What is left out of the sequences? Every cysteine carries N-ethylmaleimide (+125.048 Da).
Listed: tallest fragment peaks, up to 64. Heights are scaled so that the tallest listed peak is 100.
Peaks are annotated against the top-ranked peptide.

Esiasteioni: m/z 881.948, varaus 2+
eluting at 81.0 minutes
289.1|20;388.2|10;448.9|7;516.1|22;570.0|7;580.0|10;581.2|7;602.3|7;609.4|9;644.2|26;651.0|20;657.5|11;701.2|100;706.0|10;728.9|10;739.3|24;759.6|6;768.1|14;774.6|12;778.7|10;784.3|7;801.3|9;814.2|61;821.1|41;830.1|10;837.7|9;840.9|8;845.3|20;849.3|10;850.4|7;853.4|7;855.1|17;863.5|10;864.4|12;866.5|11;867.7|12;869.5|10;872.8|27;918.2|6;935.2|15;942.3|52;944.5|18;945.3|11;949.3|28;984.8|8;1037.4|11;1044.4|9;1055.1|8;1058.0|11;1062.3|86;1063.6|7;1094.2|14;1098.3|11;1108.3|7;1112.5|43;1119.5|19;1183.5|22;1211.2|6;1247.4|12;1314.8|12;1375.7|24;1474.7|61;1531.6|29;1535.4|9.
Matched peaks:
  289.1 y3
  388.2 y4
  516.1 y5
  644.2 y6
  701.2 y7
  814.2 y8
  942.3 y9
  1112.5 y11
  1183.5 y12
  739.3 y14 2+
  448.9 b4
  580.0 b5
  651.0 b6
  821.1 b8
  949.3 b9
  1062.3 b10
  1119.5 b11
  1247.4 b12
  1375.7 b13
  1474.7 b14
  1531.6 b15
  1044.4 b10-H2O
  872.8 p-H2O 2+
Putative IDs: {"DVAYMAGLQIGQQVGGR": "99%"}
PTMs: none
Calculated mass: 1761.8832 Da
Explained intensity: 64%
Backbone bonds with an ion: 12 of 16

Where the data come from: The protease here was trypsin. Run on Orbitrap Fusion Lumos, fragmented with CID. Fragments were measured at unit resolution, so match them within 0.5 m/z.